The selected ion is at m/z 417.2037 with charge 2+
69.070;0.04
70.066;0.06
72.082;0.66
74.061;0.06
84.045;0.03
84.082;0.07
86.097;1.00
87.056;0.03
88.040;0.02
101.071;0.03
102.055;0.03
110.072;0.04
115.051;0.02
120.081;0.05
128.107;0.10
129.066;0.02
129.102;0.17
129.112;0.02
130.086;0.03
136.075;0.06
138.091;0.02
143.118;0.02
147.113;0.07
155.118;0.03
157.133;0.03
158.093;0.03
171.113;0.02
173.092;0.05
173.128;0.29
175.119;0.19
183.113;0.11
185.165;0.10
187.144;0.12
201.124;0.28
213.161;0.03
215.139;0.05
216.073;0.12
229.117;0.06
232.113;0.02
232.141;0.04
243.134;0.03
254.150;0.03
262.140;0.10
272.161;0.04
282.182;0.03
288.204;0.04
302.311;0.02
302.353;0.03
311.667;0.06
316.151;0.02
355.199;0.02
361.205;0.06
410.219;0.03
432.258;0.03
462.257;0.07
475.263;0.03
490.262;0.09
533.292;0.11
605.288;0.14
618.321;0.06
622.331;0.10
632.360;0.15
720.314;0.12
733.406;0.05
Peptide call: IDDSLDR
Confidence: confident
Modified residues: none
Chemical formula: C33H56N10O15
Calculated mass: 832.3927 Da
Intensity explained: 35%
Bond coverage: 4 of 6
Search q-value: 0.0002
Organism: Giardia duodenalis
Marked peaks:
imm L/I	86.097
imm D	88.040
imm R	129.112
y1-NH3	158.093
y1	175.119
a2	201.124
b2	229.117
a3	316.151
y4	490.262
y5	605.288
y6	720.314
Further peaks fit a co-eluting peptide: VTVATVDK, 2+, precursor 416.74. Ions: y1 147.113, y2 262.140, y3 361.205, y4 462.257, y5 533.292, y6 632.360, y7 733.406

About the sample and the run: The sample under study is from Giardia duodenalis assemblage B. Conditions of this sample: strain: WBC6; material: trophozoites; genotype: wild type (untransfected); medium: modified TYI-S-33. Protein digestion was performed with trypsin. Instrument and fragmentation method: Q Exactive HF, HCD.